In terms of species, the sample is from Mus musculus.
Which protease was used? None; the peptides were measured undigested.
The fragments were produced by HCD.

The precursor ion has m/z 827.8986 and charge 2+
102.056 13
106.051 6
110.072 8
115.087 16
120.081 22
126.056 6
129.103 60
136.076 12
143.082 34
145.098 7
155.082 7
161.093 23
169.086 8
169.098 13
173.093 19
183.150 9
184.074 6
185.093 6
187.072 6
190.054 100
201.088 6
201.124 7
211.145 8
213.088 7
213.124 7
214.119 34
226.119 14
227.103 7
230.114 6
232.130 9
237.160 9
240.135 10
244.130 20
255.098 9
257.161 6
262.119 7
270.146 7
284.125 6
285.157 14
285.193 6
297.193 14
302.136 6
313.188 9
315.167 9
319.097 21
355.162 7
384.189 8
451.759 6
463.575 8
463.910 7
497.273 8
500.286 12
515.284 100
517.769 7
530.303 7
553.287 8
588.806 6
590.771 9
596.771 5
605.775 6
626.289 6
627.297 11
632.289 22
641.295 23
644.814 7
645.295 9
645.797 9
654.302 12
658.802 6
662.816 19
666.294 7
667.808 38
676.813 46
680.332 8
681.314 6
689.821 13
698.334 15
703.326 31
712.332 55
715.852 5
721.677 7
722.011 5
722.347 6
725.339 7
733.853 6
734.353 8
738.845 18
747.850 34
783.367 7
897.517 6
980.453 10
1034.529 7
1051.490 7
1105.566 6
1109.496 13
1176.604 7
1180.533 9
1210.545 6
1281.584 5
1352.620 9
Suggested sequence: (ac)-M(ox)EPLHKDAETAAAAAA - 0.99
Elemental formula: C69H111N19O26S
Backbone bonds with an ion: 11 of 15
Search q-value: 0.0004
From protein: Protein stum homolog (Stum, Q0VBF8)
Protein positions: 1-16
Precursor neutral mass: 1653.783 Da
Stretches of unproven order: P3-H5, K6-A8
Assigned peaks: imm. E at 102.056, imm. H at 110.072, y(2)-H2O at 143.082, y(2) at 161.093, b(1) at 190.054, y(3)-H2O at 214.119, int TAA-H2O at 226.119, y(3) at 232.130, int TAA at 244.130, b(2)-CH4SO at 255.098, int AET-H2O at 284.125, y(4)-H2O at 285.157, int AET at 302.136, int KDA at 315.167, b(2) at 319.097, b(10)-H2O 2+ at 596.771, b(10) 2+ at 605.775, b(11)-H2O 2+ at 632.289, b(11) 2+ at 641.295, b(5) at 666.294, b(12)-H2O 2+ at 667.808, b(12) 2+ at 676.813, b(13)-H2O 2+ at 703.326, b(13) 2+ at 712.332, b(14)-H2O 2+ at 738.845, b(14) 2+ at 747.850, b(15) 2+ at 783.367, b(8) at 980.453, b(9) at 1109.496, b(10) at 1210.545, b(11) at 1281.584, b(12) at 1352.620